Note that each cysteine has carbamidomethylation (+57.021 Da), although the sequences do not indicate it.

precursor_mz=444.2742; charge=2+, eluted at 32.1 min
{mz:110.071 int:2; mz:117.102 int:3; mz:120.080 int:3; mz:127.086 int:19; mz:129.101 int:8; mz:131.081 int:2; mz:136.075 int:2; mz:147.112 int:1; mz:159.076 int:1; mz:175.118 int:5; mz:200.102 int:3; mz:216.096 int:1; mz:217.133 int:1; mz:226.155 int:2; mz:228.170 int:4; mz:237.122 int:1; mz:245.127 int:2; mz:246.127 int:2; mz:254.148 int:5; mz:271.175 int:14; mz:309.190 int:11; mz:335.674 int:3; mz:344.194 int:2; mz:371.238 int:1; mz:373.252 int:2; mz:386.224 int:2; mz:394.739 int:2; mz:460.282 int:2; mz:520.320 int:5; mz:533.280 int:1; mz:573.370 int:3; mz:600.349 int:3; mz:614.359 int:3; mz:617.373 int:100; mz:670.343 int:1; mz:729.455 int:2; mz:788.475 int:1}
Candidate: VK(carb)PFVVR - fairly high, 90%
Molecular formula: C42H70N12O9
Calculated mass: 886.5389 Da
Error: -5.7 ppm
Explained intensity: 72%
Protein's organism: Homo sapiens
Interpreted peaks: y(1)+ (175.118), y(3)+ (373.252), y(4)+ (520.320), y(5)+ (617.373), y(5)++ (309.190), y(6)+ (788.475), y(6)++ (394.739), b(2)+ (271.175), b(5)+ (614.359), y(5)-NH3+ (600.349), y(6)-NH3++ (386.224), b(2)-NH3+ (254.148), internal-PF-CO (217.133), internal-PF (245.127), internal-PFV (344.194), Imm-F (120.080)

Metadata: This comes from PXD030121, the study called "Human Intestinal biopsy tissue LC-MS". This sample is of Homo sapiens origin. Sample conditions: material: colon biopsy tissue; clinical group: severe ulcerative colitis; treatment: none (no infliximab history). The enzyme used for digestion was trypsin. Acquisition: HCD on Orbitrap Exploris 480.